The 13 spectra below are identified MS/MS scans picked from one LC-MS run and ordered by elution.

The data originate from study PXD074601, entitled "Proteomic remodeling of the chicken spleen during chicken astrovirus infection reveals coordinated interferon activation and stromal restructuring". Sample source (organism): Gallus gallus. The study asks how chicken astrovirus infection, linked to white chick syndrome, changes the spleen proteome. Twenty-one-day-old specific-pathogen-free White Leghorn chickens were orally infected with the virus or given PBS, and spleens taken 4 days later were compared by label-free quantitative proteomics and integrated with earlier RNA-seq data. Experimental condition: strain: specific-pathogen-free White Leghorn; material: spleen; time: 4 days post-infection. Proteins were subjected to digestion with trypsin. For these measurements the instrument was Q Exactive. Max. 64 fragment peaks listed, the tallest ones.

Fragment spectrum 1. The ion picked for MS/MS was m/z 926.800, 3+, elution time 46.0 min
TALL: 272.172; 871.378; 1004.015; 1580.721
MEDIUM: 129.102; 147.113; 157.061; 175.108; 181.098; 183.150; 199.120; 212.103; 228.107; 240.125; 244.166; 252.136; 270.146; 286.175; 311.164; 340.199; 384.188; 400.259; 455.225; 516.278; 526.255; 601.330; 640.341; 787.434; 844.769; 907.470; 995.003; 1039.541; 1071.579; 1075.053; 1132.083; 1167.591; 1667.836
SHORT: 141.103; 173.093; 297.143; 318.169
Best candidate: SSAPTANAAPNKPQQQDGNLSVAGSAAPK selected as M+1 (90%)
Peak labels: 129.10 -> y1-H2O, 147.11 -> y1, 157.06 -> b2-H2O, 244.17 -> y2, 252.14 -> internal APT-H2O, 270.15 -> internal APT, 340.20 -> internal PNK, 384.19 -> internal PTAN, 455.23 -> internal PTANA, 601.33 -> y7, 787.43 -> y9, 844.77 -> y26+++, 995.00 -> y20-H2O++, 1004.02 -> y20++, 1039.54 -> y21++, 1071.58 -> y12, 1075.05 -> y22++, 1132.08 -> y23++, 1167.59 -> y24++, 1667.84 -> y17

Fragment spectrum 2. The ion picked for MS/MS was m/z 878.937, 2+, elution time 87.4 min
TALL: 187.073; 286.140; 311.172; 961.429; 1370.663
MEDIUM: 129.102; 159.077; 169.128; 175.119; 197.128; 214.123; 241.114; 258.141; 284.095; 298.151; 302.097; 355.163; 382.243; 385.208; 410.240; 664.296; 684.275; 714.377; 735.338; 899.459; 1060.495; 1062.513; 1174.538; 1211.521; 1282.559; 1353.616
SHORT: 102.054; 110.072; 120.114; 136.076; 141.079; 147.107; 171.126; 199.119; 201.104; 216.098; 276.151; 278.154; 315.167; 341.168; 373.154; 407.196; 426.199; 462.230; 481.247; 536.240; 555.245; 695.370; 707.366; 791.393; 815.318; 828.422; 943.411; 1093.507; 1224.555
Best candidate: DAVVPVNVPEAQEEMK selected as M+2 (99%)
Peak labels: 102.05 -> imm E, 129.10 -> y1-H2O, 159.08 -> a2, 187.07 -> b2, 197.13 -> internal VP, 258.14 -> a3, 278.15 -> y2, 286.14 -> b3, 311.17 -> internal PVN, 385.21 -> b4, 407.20 -> y3, 410.24 -> internal VPVN, 426.20 -> internal PEAQ, 536.24 -> y4, 555.25 -> internal PEAQE, 664.30 -> y5, 695.37 -> b7, 735.34 -> y6, 943.41 -> y8-H2O, 961.43 -> y8, 1060.50 -> y9, 1174.54 -> y10, 1370.66 -> y12

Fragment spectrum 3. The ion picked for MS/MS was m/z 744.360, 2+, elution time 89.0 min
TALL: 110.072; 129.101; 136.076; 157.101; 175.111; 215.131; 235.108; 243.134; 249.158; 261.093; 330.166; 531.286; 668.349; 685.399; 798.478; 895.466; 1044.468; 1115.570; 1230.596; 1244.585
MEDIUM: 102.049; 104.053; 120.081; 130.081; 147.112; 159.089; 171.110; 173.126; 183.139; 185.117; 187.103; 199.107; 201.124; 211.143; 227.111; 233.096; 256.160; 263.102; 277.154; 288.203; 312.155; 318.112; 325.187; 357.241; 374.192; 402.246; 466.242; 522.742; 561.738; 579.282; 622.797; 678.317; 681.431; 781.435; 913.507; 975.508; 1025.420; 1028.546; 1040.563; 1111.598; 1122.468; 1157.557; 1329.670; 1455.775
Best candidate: LESLC[Methylthio]NIHENIR selected as M+1 (99%)
Peak labels: 110.07 -> imm H, 243.13 -> b2, 288.20 -> y2, 312.16 -> b3-H2O, 330.17 -> b3, 402.25 -> y3, 522.74 -> y8++, 531.29 -> y4, 579.28 -> y9++, 622.80 -> y10++, 668.35 -> y5, 678.32 -> y11-H2O++, 781.44 -> y6, 895.47 -> y7, 1044.47 -> y8, 1157.56 -> y9, 1244.59 -> y10

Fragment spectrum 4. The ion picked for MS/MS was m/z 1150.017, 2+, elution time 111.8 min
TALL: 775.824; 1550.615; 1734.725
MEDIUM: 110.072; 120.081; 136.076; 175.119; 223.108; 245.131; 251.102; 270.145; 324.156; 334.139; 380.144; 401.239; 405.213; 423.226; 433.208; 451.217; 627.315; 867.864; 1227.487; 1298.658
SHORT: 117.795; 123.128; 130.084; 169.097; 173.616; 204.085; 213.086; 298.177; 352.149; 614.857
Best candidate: YTSVLPSPPEPDTSLTC[Methylthio]SSDR selected as M+1 (90%)
Peak labels: 136.08 -> imm Y, 175.12 -> y1, 213.09 -> internal PD, 298.18 -> internal LPS, 324.16 -> a3, 334.14 -> b3-H2O, 352.15 -> b3, 401.24 -> internal TSVL, 433.21 -> b4-H2O, 451.22 -> b4, 775.82 -> y14++, 867.86 -> y16++, 1227.49 -> y11, 1734.73 -> y16

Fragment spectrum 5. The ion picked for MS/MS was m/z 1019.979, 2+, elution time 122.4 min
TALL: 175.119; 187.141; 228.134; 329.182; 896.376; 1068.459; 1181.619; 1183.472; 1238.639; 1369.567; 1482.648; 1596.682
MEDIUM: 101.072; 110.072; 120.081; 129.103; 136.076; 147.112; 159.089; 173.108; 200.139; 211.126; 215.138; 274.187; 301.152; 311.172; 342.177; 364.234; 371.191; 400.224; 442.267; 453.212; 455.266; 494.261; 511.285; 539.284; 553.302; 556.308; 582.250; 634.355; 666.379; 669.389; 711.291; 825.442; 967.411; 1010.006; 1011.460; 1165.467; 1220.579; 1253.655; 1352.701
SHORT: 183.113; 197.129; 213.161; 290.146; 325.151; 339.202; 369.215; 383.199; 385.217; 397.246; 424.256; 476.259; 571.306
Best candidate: TINLNLWDTAGQEEYDR selected as M+1 (99%)
Peak labels: 101.07 -> imm Q, 136.08 -> imm Y, 159.09 -> imm W, 175.12 -> y1, 187.14 -> a2, 197.13 -> b2-H2O, 200.14 -> internal IN-CO, 215.14 -> b2, 228.13 -> internal IN, 290.15 -> y2, 311.17 -> b3-H2O, 329.18 -> b3, 342.18 -> internal NLN, 424.26 -> b4-H2O, 442.27 -> b4, 453.21 -> y3, 539.28 -> b5-NH3, 556.31 -> b5, 582.25 -> y4, 669.39 -> b6, 711.29 -> y5, 896.38 -> y7, 967.41 -> y8, 1068.46 -> y9, 1165.47 -> y10-H2O, 1183.47 -> y10, 1369.57 -> y11, 1482.65 -> y12, 1596.68 -> y13

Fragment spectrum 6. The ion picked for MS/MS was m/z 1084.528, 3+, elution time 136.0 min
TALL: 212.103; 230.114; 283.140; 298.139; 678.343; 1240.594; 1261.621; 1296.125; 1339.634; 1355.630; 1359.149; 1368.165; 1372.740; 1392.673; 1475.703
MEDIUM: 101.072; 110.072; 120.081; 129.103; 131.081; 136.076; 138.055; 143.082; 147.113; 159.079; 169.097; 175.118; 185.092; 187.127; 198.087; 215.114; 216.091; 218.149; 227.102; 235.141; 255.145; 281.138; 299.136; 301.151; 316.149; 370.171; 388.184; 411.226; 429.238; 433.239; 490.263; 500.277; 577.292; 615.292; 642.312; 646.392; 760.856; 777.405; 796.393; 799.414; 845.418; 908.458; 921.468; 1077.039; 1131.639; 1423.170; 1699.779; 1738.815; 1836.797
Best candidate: AASASQGSASAAEVLLHTATAN[Deamidated]GFQMVTSGAQSK selected as M+1 (90%)
Peak labels: 101.07 -> imm Q, 110.07 -> imm H, 120.08 -> imm F, 129.10 -> y1-H2O, 143.08 -> b2, 147.11 -> y1, 212.10 -> b3-H2O, 230.11 -> b3, 283.14 -> b4-H2O, 301.15 -> b4, 370.17 -> b5-H2O, 388.18 -> b5, 433.24 -> y4, 490.26 -> y5, 577.29 -> y6, 678.34 -> y7, 777.41 -> y8, 908.46 -> y9, 1240.59 -> y12, 1296.13 -> y26++, 1339.63 -> y27++, 1355.63 -> y13, 1359.15 -> y28-H2O++, 1368.17 -> y28++, 1423.17 -> y29-H2O++, 1475.70 -> y30++, 1699.78 -> y17

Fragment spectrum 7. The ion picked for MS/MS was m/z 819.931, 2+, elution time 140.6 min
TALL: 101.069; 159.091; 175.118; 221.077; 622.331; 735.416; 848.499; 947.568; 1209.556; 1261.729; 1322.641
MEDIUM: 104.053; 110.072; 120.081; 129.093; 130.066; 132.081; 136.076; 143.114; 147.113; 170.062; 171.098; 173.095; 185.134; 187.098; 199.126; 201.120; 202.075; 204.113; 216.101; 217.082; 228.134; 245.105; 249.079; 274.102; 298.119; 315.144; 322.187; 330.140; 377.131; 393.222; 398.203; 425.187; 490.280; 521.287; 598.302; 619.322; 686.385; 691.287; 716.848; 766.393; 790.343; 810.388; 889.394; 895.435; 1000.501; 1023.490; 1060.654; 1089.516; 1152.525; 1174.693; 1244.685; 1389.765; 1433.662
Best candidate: C[Methylthio]VQSNIVLLTQAFR selected as M+1 (99%)
Peak labels: 120.08 -> imm F, 175.12 -> y1, 221.08 -> a2, 228.13 -> internal VQ, 322.19 -> y2, 330.14 -> internal QSN, 377.13 -> b3, 393.22 -> y3, 521.29 -> y4, 622.33 -> y5, 686.39 -> y12-H2O++, 691.29 -> b6, 735.42 -> y6, 848.50 -> y7, 947.57 -> y8, 1060.65 -> y9, 1174.69 -> y10, 1261.73 -> y11

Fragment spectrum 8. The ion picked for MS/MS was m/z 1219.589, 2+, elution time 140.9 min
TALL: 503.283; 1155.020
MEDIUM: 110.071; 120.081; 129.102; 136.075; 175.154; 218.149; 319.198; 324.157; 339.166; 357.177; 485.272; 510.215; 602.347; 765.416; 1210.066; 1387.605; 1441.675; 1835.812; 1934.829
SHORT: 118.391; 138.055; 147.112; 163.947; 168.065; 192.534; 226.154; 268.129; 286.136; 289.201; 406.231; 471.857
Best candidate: KPPEADMNIFEDIGDYVPSTAK selected as M+1 (99%)
Peak labels: 120.08 -> imm F, 129.10 -> y1-H2O, 136.08 -> imm Y, 147.11 -> y1, 218.15 -> y2, 226.15 -> b2, 319.20 -> y3, 324.16 -> internal PPE, 357.18 -> internal PSTA, 406.23 -> y4, 485.27 -> y5-H2O, 503.28 -> y5, 510.22 -> internal PPEAD, 602.35 -> y6, 765.42 -> y7, 1155.02 -> y21++, 1210.07 -> p-H2O++, 1387.61 -> b12, 1441.68 -> y13, 1835.81 -> b16

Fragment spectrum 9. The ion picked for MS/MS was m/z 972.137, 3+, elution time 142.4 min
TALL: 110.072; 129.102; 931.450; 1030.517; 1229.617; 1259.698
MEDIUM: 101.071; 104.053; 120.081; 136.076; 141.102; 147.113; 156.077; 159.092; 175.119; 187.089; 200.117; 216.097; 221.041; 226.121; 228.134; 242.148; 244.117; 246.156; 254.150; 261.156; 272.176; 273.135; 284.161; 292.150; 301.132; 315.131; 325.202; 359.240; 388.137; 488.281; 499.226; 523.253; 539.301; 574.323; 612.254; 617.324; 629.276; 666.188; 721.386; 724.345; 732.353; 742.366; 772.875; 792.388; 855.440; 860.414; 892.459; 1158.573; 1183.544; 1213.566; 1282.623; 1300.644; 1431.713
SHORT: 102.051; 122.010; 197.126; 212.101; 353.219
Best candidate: LQEEELLANQADQMAAQVAQDEEIAR selected as M+1 (98%)
Peak labels: 101.07 -> imm Q, 104.05 -> imm M, 175.12 -> y1, 228.13 -> internal QV, 242.15 -> b2, 246.16 -> y2, 315.13 -> internal QAD, 359.24 -> y3, 388.14 -> internal EEE, 488.28 -> y4, 612.25 -> b5-NH3, 617.32 -> y5, 629.28 -> b5, 724.35 -> b6-H2O, 732.35 -> y6, 742.37 -> b6, 855.44 -> b7, 860.41 -> y7, 931.45 -> y8, 1030.52 -> y9, 1158.57 -> y10, 1229.62 -> y11, 1282.62 -> y12-H2O, 1300.64 -> y12, 1431.71 -> y13

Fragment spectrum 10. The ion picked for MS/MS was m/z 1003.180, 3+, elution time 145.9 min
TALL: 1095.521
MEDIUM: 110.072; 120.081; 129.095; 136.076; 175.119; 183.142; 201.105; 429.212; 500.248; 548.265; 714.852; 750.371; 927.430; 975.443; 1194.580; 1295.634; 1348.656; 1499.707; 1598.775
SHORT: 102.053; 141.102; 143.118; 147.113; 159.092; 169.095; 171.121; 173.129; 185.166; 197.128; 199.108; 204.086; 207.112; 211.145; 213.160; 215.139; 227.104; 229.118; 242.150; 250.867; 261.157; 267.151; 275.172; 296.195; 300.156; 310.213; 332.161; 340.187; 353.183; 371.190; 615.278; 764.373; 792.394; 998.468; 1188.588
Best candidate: GLAEEFAEQPIKDAVITVPAYFNQAER selected as M+1 (99%)
Peak labels: 102.05 -> imm E, 120.08 -> imm F, 136.08 -> imm Y, 141.10 -> internal PA-CO, 143.12 -> a2, 169.10 -> internal PA, 175.12 -> y1, 185.17 -> internal VI-CO, 197.13 -> internal VP, 211.15 -> internal PI, 213.16 -> internal VI, 215.14 -> internal IT, 242.15 -> b3, 332.16 -> internal PAY, 353.18 -> b4-H2O, 371.19 -> b4, 548.27 -> y9++, 714.85 -> b13++, 750.37 -> b14++, 764.37 -> y6, 927.43 -> y7, 975.44 -> b9, 998.47 -> y8, 1095.52 -> y9, 1194.58 -> y10, 1295.63 -> y11

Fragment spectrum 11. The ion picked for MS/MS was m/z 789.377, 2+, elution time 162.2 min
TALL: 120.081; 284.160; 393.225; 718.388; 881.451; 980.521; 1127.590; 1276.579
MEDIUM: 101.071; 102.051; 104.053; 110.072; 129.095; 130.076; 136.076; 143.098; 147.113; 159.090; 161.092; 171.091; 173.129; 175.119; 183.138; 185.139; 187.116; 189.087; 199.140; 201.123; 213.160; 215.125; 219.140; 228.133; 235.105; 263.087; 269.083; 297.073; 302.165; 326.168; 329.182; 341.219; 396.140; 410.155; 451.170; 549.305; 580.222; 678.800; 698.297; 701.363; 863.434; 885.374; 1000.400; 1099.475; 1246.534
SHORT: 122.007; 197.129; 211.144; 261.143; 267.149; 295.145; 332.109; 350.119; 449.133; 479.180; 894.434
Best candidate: TSLC[Methylthio]FVYPLDFAR (99%)
Peak labels: 120.08 -> imm F, 136.08 -> imm Y, 161.09 -> a2, 173.13 -> internal SL-CO, 175.12 -> y1, 189.09 -> b2, 201.12 -> internal SL, 211.14 -> internal PL, 263.09 -> internal LC[Methylthio], 284.16 -> b3-H2O, 297.07 -> internal C[Methylthio]F, 332.11 -> internal SLC[Methylthio]-H2O, 350.12 -> internal SLC[Methylthio], 393.23 -> y3, 396.14 -> internal C[Methylthio]FV, 410.16 -> internal LC[Methylthio]F, 451.17 -> b4, 580.22 -> b5-H2O, 701.36 -> y6-NH3, 718.39 -> y6, 863.43 -> y7-H2O, 881.45 -> y7, 980.52 -> y8, 1127.59 -> y9, 1276.58 -> y10

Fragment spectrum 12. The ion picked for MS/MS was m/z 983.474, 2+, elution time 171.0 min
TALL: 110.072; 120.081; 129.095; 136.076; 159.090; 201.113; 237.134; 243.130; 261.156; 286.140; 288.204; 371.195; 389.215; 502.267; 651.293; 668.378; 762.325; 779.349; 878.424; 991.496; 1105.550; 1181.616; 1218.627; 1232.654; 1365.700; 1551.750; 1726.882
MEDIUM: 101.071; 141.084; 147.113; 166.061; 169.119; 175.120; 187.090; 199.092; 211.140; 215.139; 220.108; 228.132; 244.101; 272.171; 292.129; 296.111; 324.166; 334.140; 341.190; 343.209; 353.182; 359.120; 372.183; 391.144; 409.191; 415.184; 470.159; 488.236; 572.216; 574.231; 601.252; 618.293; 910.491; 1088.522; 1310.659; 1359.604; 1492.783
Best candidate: GDLEN[Deamidated]AFLNLVQC[Methylthio]IQNK (98%)
Peak labels: 101.07 -> imm Q, 120.08 -> imm F, 147.11 -> y1, 261.16 -> y2, 286.14 -> b3, 334.14 -> internal N[Deamidated]AF, 372.18 -> y3-NH3, 389.22 -> y3, 391.14 -> internal QC[Methylthio]I, 415.18 -> b4, 601.25 -> b6, 651.29 -> y5, 762.33 -> y6-NH3, 779.35 -> y6, 878.42 -> y7, 991.50 -> y8, 1088.52 -> b10, 1105.55 -> y9, 1218.63 -> y10, 1365.70 -> y11, 1551.75 -> y13

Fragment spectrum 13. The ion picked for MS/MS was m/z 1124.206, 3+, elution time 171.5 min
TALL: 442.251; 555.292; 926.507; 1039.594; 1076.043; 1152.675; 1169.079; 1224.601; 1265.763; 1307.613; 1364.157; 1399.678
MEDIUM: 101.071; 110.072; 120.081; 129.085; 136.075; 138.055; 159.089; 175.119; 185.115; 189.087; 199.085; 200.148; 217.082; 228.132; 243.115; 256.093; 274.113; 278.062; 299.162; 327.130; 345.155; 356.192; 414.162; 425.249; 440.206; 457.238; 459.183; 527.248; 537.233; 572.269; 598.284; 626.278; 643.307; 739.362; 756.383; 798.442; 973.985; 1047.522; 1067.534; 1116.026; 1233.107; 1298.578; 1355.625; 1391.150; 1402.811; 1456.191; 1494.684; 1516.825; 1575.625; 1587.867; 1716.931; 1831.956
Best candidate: DTGANLAIC[Methylthio]QWGFDDEANHLLLQNELPAVR selected as M+1 (99%)
Peak labels: 101.07 -> imm Q, 110.07 -> imm H, 120.08 -> imm F, 129.09 -> y2-NH3++, 175.12 -> y1, 189.09 -> a2, 217.08 -> b2, 256.09 -> b3-H2O, 278.06 -> internal C[Methylthio]Q, 327.13 -> b4-H2O, 356.19 -> internal LQN, 425.25 -> y4-NH3, 459.18 -> b5, 572.27 -> b6, 626.28 -> b7-NH3, 643.31 -> b7, 739.36 -> b8-NH3, 756.38 -> b8, 798.44 -> y7, 926.51 -> y8, 973.99 -> y17++, 1039.59 -> y9, 1047.52 -> y18++, 1067.53 -> y19-NH3++, 1076.04 -> y19++, 1152.68 -> y10, 1169.08 -> y20++, 1224.60 -> y21-NH3++, 1233.11 -> y21++, 1265.76 -> y11, 1307.61 -> y22++, 1355.63 -> y23-NH3++, 1364.16 -> y23++, 1391.15 -> y24-NH3++, 1399.68 -> y24++, 1402.81 -> y12, 1456.19 -> y25++, 1587.87 -> y14, 1716.93 -> y15, 1831.96 -> y16